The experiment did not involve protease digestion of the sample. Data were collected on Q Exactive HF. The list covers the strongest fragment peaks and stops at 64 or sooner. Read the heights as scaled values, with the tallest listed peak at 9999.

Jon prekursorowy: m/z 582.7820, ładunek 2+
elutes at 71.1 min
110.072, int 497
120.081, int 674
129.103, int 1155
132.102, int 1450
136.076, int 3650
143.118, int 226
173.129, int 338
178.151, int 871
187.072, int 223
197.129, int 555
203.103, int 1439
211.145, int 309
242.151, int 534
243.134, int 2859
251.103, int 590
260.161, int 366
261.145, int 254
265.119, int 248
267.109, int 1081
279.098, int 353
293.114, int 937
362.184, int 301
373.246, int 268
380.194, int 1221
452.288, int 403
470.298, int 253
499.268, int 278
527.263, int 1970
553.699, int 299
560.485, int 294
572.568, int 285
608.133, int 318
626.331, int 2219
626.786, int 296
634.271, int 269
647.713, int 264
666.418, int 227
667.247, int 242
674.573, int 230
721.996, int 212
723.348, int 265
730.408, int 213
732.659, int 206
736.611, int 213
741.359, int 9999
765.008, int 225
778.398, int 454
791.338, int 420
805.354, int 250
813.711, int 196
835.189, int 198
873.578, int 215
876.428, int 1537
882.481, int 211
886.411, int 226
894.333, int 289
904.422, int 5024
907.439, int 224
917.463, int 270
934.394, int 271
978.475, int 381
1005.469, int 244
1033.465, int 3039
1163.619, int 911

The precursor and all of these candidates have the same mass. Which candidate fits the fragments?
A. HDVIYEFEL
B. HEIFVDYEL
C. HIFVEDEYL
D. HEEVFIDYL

Final answer: B, HEIFVDYEL. Matching b and y ions: 4 for A, 9 for B, 4 for C and 3 for D.

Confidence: confident, 99%
Assignments:
y1: 132.102
y2: 261.145
b2: 267.109
b3: 380.194
b4: 527.263
b5: 626.331
b6: 741.359
b7: 904.422
b8: 1033.465
y2-H2O: 243.134
b3-H2O: 362.184
b6-H2O: 723.348
b7-H2O: 886.411
a4: 499.268
a7: 876.428
a8: 1005.469
int(DY-CO): 251.103
int(YE-CO): 265.119
int(DY): 279.098
int(YE): 293.114
imm(H): 110.072
imm(F): 120.081
imm(Y): 136.076